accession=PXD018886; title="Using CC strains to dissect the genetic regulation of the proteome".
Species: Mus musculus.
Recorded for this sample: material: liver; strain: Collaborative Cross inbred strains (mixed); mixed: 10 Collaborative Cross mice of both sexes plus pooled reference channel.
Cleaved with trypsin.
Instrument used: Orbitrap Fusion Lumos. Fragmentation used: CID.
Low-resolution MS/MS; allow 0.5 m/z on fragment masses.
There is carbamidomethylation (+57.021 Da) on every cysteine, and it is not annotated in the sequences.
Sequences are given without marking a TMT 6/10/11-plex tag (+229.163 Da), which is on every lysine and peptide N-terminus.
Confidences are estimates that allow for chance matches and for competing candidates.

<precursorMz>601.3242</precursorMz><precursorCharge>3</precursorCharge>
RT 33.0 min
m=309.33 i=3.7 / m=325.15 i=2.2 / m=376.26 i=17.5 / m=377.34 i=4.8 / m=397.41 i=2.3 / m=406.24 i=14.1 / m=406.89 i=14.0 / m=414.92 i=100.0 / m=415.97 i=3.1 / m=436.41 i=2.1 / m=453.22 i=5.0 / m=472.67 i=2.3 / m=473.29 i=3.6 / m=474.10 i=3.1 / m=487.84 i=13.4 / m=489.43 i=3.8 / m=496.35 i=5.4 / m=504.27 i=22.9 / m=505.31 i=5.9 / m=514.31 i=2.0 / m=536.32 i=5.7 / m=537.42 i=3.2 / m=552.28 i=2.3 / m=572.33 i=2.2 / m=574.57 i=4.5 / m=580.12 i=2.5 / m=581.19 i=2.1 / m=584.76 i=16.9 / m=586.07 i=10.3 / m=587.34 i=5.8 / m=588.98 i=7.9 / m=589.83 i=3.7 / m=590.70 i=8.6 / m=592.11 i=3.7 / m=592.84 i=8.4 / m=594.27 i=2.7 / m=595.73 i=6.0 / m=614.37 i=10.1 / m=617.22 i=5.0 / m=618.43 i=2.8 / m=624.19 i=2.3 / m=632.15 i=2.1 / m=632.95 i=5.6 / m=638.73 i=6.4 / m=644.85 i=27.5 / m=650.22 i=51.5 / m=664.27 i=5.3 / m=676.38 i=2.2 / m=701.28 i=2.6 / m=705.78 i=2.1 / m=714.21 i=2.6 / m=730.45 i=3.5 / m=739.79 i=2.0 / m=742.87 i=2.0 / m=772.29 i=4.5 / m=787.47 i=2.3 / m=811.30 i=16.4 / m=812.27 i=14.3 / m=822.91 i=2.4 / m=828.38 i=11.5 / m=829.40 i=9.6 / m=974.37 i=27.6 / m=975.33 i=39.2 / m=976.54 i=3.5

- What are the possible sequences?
  SM(+15.99)AEFYPNLQK
Certainty: high

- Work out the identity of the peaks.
  y1 376.26
y1 isotope 377.34
b5++ 406.24
y5++ 414.92
b6++ 487.84
y6++ 496.35
y2 504.27
y2 isotope 505.31
b9++ 650.22
b4 664.27
b5 811.30
y5 828.38
b6 974.37

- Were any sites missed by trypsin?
  Zero missed sites.

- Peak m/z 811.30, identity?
  The annotation at m/z 811.30 is b5, which stands for the first 5 residues (SMAEF), charge 1+.

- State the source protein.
  StAR-related lipid transfer protein 5 (Stard5, Q9EPQ7), residues 196 to 206.